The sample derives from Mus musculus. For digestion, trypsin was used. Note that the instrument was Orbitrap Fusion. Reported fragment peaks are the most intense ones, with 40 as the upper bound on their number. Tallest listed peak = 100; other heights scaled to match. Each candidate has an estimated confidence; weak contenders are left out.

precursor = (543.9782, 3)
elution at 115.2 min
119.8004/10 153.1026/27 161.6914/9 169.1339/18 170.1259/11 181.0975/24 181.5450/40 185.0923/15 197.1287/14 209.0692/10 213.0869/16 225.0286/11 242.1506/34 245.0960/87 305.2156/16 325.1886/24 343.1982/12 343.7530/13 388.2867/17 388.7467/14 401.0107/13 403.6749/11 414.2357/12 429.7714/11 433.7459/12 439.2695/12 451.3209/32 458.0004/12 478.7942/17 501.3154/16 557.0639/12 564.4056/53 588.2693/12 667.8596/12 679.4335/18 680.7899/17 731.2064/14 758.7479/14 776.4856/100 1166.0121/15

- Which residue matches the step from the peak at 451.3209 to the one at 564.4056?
  The gap is 113.0847, which matches leucine or isoleucine (L/I), residue mass 113.0841.

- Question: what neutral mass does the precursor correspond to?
  1628.913 Da, the result of (m/z minus 1.00728) times 3.

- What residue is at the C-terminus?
  K = lysine.

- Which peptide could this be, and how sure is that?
  LQTAPVPM[Oxidation]PDLK[TMTpro]
Certainty: near certain

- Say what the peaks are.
  776.4856 → y4+
564.4056 → y2+
242.1506 → b2+
451.3209 → y1+
325.1886 → b3-H2O+
679.4335 → y3+
305.2156 → tag ion
388.7467 → y4++
414.2357 → b4+
343.1982 → b3+

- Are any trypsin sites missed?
  Missed sites: 0.

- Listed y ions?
  y1, y2, y3 and y4.